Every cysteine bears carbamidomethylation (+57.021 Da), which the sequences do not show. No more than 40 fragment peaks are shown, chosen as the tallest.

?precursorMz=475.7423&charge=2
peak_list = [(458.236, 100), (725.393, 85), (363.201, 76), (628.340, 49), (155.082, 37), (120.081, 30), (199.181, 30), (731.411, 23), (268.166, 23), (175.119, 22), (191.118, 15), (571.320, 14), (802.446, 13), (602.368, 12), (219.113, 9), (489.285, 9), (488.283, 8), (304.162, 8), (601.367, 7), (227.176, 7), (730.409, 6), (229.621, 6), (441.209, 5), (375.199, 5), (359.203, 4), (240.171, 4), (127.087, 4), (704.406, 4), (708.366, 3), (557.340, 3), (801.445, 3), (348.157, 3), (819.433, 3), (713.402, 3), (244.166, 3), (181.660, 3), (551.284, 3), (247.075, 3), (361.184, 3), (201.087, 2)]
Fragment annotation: 175.119 is y1, 359.203 is y3, 557.340 is y5, 704.406 is y6, 819.433 is y7, 247.075 is b2, 120.081 is immonium F
Sequence: MDFVVPSR 90%
Theoretical neutral mass: 949.4691 Da
Backbone bonds with an ion: 5 of 7
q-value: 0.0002
From protein: Large ribosomal subunit assembly factor BipA (typA, O06563)
Position in protein: 460-467
Probable co-eluting peptide: FAELLAER, charge 2, m/z 474.76; its peaks: 219.113 is b2, 304.162 is y2, 348.157 is b3, 375.199 is y3, 488.283 is y4, 601.367 is y5, 730.409 is y6, 801.445 is y7

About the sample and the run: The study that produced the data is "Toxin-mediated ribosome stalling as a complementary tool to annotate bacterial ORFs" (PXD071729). The analysed material came from Mycobacterium tuberculosis H37Rv. The sample was digested using trypsin. Note that the instrument was Orbitrap Eclipse.